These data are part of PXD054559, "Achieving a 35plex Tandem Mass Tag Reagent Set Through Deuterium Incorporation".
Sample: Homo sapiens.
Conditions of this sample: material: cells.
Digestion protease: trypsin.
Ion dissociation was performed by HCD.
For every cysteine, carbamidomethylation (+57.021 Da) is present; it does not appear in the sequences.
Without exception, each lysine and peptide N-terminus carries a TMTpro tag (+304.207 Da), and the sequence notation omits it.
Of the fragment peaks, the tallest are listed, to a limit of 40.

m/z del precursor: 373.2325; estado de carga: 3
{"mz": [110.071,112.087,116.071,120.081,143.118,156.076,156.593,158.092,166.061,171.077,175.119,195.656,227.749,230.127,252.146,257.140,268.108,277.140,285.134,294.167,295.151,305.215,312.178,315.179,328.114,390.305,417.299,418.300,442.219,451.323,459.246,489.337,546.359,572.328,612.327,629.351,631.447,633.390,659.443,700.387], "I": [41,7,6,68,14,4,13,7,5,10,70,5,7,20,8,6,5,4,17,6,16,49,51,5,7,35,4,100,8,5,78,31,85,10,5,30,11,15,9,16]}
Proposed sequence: LAGLFHR
Assignment confidence: 99%
Mods: only the fixed ones; Molecular formula: C46[13C]7H85N13[15N]2O11; Mass error: +2.5 ppm; Intensity explained: 89%; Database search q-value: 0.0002; Organism: Homo sapiens; Observed mass: 1116.676 Da; Order taken from the database: none
Fragment assignments: 110.071 -> H immonium, 112.087 -> R-NH3 immonium, 120.081 -> F immonium, 156.593 -> y2^2+, 158.092 -> y1-NH3, 175.119 -> y1, 230.127 -> y3^2+, 257.140 -> int. FH-CO, 285.134 -> int. FH, 294.167 -> y2-H2O, 295.151 -> y2-NH3, 305.215 -> tag ion, 312.178 -> y2, 315.179 -> y5^2+, 390.305 -> a1, 418.300 -> b1, 442.219 -> y3-NH3, 459.246 -> y3, 489.337 -> b2, 546.359 -> b3, 572.328 -> y4, 612.327 -> y5-NH3, 629.351 -> y5, 631.447 -> a4, 659.443 -> b4, 700.387 -> y6